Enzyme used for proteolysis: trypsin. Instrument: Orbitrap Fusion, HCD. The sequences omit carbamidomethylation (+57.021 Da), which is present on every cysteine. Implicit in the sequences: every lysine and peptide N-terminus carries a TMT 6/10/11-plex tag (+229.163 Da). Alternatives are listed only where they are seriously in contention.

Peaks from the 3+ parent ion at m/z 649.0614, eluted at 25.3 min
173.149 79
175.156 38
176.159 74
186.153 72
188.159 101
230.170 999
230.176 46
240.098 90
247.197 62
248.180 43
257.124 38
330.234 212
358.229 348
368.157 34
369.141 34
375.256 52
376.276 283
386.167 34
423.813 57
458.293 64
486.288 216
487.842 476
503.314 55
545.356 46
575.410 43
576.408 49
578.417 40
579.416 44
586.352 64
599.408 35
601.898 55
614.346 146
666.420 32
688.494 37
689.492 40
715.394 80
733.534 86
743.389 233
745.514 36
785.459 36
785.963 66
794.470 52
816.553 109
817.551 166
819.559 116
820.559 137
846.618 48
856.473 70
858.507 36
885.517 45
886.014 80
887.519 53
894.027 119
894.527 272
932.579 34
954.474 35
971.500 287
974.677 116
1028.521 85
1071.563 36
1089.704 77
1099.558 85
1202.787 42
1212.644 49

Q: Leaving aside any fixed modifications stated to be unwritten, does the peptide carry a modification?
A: No, none.

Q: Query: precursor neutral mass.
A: The value is 1944.162 Da, the product of (m/z − 1.00728) and 3.

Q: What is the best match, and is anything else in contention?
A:
* QQQELDGALKK (0.99)

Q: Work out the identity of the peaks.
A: 230.170 is tag ion, 257.124 is internal-QQ, 330.234 is a1, 358.229 is b1, 368.157 is internal-QQE-18, 376.276 is y1, 386.167 is internal-QQE, 423.813 is y3^2, 458.293 is a2, 486.288 is b2, 487.842 is y5^2, 545.356 is y6^2, 586.352 is a3, 599.408 is internal-GALK, 601.898 is y7^2, 614.346 is b3, 666.420 is y8^2, 715.394 is a4, 733.534 is y2, 743.389 is b4, 785.459 is b10^2, 785.963 is y10-17^2, 846.618 is y3, 856.473 is b5, 954.474 is b6-17, 971.500 is b6, 974.677 is y5, 1028.521 is b7, 1071.563 is a8, 1089.704 is y6, 1099.558 is b8, 1202.787 is y7, 1212.644 is b9

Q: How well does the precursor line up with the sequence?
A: The deviation from the calculated m/z of 649.0610 is +0.6 ppm.

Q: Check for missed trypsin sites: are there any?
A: The enzyme failed to cut after K10, giving a count of 1.

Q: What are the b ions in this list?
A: b1, b2, b3, b4, b5, b6, b7, b8, b9 and b10.